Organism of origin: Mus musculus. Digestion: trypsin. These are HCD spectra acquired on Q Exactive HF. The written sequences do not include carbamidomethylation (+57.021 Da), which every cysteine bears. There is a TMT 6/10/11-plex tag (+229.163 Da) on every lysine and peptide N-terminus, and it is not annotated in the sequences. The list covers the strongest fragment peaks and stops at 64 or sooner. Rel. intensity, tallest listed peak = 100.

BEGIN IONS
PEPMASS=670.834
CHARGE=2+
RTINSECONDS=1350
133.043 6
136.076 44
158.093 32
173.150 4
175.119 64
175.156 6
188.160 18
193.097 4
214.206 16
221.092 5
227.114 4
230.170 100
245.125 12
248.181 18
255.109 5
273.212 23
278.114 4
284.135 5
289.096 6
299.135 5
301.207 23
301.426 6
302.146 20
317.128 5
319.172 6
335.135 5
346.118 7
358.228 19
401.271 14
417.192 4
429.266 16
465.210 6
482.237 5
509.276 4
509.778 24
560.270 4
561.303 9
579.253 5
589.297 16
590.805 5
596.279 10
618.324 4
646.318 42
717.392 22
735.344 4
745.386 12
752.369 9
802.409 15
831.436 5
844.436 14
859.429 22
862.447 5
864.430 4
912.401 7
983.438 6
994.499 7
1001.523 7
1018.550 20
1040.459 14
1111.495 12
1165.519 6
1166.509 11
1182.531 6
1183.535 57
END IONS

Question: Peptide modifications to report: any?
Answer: Yes. On the peptide: deamidation on Q5 and oxidation on M7.

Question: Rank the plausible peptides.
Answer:
1) AQCIQ[Deamidated]SM[Oxidation]TR (0.95)

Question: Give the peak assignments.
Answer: 133.043 imm C(cam), 158.093 y1-NH3, 175.119 y1, 230.170 cleaved tag, 273.212 a1, 301.207 b1, 401.271 a2, 429.266 b2, 561.303 a3, 589.297 b3, 735.344 y6-NH3, 752.369 y6, 831.436 b5, 912.401 y7, 1040.459 y8